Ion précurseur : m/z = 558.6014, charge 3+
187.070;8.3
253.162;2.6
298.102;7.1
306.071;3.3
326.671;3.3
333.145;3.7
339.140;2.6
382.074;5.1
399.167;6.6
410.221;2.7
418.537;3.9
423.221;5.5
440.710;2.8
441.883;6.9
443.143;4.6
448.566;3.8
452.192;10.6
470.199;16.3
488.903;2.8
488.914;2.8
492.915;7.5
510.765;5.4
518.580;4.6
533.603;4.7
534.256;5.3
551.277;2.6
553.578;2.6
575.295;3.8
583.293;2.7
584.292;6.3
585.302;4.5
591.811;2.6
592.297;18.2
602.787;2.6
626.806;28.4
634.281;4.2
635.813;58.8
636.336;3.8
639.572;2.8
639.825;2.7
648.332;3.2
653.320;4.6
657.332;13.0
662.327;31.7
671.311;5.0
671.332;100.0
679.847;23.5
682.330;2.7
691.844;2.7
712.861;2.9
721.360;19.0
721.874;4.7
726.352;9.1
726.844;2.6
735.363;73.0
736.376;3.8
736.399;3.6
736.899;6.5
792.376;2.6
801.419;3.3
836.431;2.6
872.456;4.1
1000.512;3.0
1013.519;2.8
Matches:
#1 SSHSAPIRPSYSAQEG (0.99)
Calculated monoisotopic mass: 1672.7805 Da
Intensity explained: 63%
Backbone bonds with an ion: 8 of 15
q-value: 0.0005
Protein match: Tensin-1 (Tns1, E9Q0S6)
Order not fixed by the main ion series: S1-S4, P6-R8, P9-S10, E15-G16
Annotated peaks:
187.070	y2-H2O
333.145	y3
399.167	b4
452.192	b5-H2O
470.199	b5
510.765	b10(2+)
583.293	b11-H2O(2+)
592.297	b11(2+)
626.806	b12-H2O(2+)
634.281	int. PSYSAQ
635.813	b12(2+)
662.327	b7-H2O
671.332	b13(2+)
726.352	b14-H2O(2+)
726.844	b14-NH3(2+)
735.363	b14(2+)
836.431	b8

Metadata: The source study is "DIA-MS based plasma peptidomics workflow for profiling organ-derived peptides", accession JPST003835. In terms of species, the sample is from Mus musculus. The sample: material: kidney; extract: endogenous peptide extract. The peptides were measured without protease digestion. What were the spectra measured on? timsTOF HT.